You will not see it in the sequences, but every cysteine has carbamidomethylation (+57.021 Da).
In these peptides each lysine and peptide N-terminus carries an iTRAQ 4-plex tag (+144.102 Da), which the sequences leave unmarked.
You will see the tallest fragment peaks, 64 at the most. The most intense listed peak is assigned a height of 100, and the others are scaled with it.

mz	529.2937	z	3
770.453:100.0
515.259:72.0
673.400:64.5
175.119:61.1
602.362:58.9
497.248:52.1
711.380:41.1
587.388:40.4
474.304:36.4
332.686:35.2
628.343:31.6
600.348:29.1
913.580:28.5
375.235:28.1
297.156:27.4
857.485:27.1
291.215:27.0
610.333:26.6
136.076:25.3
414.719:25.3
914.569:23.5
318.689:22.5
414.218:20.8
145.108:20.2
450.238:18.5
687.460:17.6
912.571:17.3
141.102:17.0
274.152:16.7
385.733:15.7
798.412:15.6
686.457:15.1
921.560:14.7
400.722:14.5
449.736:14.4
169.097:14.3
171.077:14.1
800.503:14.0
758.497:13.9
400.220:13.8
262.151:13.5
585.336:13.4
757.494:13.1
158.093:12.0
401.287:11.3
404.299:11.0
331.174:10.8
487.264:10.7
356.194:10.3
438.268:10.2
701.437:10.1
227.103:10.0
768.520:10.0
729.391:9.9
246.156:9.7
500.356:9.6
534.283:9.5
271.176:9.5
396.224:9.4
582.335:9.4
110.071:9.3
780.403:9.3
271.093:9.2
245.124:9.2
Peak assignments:
141.102,int PA-CO
145.108,tag ion
158.093,y1-NH3
169.097,int PA
175.119,y1
245.124,y2-NH3
246.156,a1
262.151,y2
274.152,b1
297.156,int PAQ
331.174,b2
375.235,y3
385.733,y7^2
396.224,int PAQV
474.304,y4
487.264,a4
497.248,b4-H2O
515.259,b4
585.336,y5-NH3
600.348,a5
602.362,y5
610.333,b5-H2O
628.343,b5
673.400,y6
711.380,b6-H2O
729.391,b6
770.453,y7
798.412,b7-H2O
857.485,y8
Sequence: EGPSLTSPAQVLSR
Confidence: 99%
Other candidates: nothing close
Modified residues: only the fixed ones | Elemental formula: C65[13C]3H116N19[15N]O23 | Calculated monoisotopic mass: 1584.8593 Da | Precursor mass error: -0.0 ppm | Share of listed intensity explained: 60% | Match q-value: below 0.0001 | Precursor neutral mass: 1584.859 Da | Order taken from the database: P3-S4

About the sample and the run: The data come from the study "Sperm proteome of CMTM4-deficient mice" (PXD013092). The sample is from Mus musculus. Sample conditions: material: sperm; itraq mix: Cmtm4 knockout and wild type. Enzyme: trypsin. Instrument for these spectra: Q Exactive.